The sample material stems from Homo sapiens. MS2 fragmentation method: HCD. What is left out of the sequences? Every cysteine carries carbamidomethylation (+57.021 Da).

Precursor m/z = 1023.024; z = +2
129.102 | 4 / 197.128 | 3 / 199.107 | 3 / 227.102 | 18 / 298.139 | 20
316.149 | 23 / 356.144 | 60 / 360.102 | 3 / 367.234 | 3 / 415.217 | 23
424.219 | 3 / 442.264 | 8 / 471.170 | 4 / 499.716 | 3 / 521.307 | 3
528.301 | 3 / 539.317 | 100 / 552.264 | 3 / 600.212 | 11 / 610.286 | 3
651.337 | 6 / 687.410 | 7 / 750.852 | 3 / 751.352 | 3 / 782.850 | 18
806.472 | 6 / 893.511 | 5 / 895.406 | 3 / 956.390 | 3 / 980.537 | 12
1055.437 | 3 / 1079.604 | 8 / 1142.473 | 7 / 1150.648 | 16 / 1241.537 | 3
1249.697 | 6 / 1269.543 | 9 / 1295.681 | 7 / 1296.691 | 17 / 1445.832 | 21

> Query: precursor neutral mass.
First m/z − 1.00728, then × 2: 2044.033 Da.

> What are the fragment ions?
y5 = 539.317, EPE internal = 356.144, y15 = 1445.832, EP internal = 227.102, y12 = 1150.648, y10 = 980.537, b5 = 600.212, y4 = 442.264, y11 = 1079.604, y8 = 806.472, PEEPVV internal = 651.337, y9 = 893.511, y1-H2O = 129.102, b4 = 471.170, PV internal = 197.128, y5-H2O = 521.307, PVVA internal = 367.234, PEEPV internal = 552.264, b8 = 895.406, PT internal = 199.107

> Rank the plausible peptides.
DEPEEPVVAVSSPAVPPPTK (0.99)

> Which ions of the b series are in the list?
b4, b5 and b8.

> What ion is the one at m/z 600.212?
The signal at m/z 600.212 corresponds to b5, namely the first 5 residues (DEPEE), charge 1+.

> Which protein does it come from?
Bromodomain-containing protein 4 (BRD4, O60885), residues 459 to 478.

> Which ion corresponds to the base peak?
m/z 539.317 is due to y5, that is, the last 5 residues (PPPTK), charge 1+.